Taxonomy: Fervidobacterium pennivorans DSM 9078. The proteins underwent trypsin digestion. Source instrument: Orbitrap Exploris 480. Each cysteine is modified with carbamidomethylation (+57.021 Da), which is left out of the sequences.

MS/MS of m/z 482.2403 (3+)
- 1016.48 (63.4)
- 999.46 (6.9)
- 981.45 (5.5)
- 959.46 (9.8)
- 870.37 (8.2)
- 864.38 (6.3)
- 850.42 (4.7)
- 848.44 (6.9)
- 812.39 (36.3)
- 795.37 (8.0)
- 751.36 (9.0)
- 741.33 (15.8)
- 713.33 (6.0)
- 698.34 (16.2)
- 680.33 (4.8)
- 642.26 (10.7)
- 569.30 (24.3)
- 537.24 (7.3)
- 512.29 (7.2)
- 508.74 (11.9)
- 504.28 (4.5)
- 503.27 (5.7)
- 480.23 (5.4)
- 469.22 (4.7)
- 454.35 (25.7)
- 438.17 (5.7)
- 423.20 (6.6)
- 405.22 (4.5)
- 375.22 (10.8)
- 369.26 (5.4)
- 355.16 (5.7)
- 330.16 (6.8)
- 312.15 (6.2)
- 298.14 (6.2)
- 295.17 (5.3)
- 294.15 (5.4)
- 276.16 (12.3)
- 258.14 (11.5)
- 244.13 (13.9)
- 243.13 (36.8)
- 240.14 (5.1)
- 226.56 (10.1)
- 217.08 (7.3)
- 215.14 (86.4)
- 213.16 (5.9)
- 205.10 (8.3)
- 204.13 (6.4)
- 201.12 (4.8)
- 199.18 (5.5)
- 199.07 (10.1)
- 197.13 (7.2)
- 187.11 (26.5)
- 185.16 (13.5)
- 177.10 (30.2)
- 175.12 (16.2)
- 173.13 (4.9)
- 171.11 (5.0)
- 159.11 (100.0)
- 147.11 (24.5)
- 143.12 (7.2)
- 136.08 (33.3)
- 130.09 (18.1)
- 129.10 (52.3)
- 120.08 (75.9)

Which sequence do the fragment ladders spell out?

The precursor sits at m/z 482.2403 with charge 3+, so the neutral mass is 1443.699 Da.

y fragments, read from the C-terminus, starting with one water and one proton (19.018):
y1 147.11: +128.09 = K
y2 276.16: +129.05 = E
y3 375.22: +99.06 = V
y4 512.29: +137.07 = H
y5 569.30: +57.01 = G
y6 698.34: +129.04 = E
y7 812.39: +114.05 = N
y8 959.46: +147.07 = F
y9 1016.48: +57.02 = G
Mass difference, last y ion to MH+: 428.23 = an unresolved gap

b ions in order from the N-terminus, measured from a proton (1.007):
b2 243.13: +242.12 = a gap consistent with E + L/I, or K + N
b3 330.16: +87.03 = S

The complement of y 1016.48 lies 99.07 from b 330.16: V

The steps fix {242.12}SVGFNEGHVEK, where a mass stands for residues that they leave open.

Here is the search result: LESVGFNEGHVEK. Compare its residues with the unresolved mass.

242.12 Da is LE, whose residues add up to 242.127.
Peptide mass: 1443.699 Da (calculated).

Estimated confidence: firm
Peak annotations:
147.11 → y_1
276.16 → y_2
375.22 → y_3
512.29 → y_4
569.30 → y_5
698.34 → y_6
812.39 → y_7
959.46 → y_8
480.23 → y_8 2+
1016.48 → y_9
508.74 → y_9 2+
243.13 → b_2
330.16 → b_3
129.10 → y_1-H2O
130.09 → y_1-NH3
258.14 → y_2-H2O
680.33 → y_6-H2O
795.37 → y_7-NH3
999.46 → y_9-NH3
312.15 → b_3-H2O
215.14 → a_2
159.11 → internal SV-CO
177.10 → internal GF-CO
187.11 → internal SV
199.07 → internal ES-H2O
205.10 → internal GF
217.08 → internal ES
244.13 → internal SVG
423.20 → internal EGHV
438.17 → internal NEGH
120.08 → immonium F